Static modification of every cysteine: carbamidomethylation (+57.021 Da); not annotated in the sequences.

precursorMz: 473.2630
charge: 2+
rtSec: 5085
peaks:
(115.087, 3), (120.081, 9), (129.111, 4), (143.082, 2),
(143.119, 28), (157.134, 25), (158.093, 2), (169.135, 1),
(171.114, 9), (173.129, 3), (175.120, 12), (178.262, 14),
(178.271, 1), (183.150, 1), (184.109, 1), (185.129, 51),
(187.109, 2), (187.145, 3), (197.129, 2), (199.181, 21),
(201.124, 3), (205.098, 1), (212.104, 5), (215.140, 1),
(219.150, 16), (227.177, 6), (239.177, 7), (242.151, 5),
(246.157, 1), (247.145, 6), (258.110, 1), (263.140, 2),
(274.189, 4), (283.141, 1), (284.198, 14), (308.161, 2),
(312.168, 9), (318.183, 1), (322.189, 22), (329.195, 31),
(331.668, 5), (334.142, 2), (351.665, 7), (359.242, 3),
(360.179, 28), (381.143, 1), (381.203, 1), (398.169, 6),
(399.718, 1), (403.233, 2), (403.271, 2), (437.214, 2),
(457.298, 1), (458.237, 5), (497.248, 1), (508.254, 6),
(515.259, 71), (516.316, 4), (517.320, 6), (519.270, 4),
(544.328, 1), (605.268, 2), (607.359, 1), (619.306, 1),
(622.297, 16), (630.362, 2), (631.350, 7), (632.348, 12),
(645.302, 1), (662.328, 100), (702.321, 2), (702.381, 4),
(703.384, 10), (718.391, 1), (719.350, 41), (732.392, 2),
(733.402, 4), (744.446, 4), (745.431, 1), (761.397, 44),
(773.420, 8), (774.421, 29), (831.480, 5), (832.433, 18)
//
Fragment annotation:
Imm-F	120.081
a2	157.134
y1-NH3	158.093
y1	175.120
b2	185.129
int. FG	205.098
int. VF-CO	219.150
int. VF	247.145
b3	284.198
y3-NH3	312.168
int. AVF	318.183
y3	329.195
y6^2+	331.668
int. FGE	334.142
y7^2+	381.203
y4	458.237
y5-H2O	497.248
y5	515.259
y6-NH3	645.302
y6	662.328
y7	761.397
y8	832.433
Best candidate: LAVFGEPGR (confidence 0.99)
Modifications: none | Formula: C43H68N12O12 | Mass error: +3.7 ppm | Intensity explained: 53% | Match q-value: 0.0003 | Species: Rhizobium etli | Neutral mass: 944.511 Da | Residues the ladder does not order: P7-G8
Probably co-isolated: GIAADIEVR (2+, m/z 472.27): b2 171.114, b3 242.151, y2 274.189, y3 403.233, y4 516.316, y6 702.381, y7 773.420

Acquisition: Source organism: Rhizobium etli CFN 42. Experimental condition: strain: CFN42; material: bacteroids from root nodules; setting: symbiosis with Phaseolus vulgaris; time: 18 days post-inoculation. Proteolytic enzyme: trypsin. Fragment spectra were generated by HCD and measured on LTQ.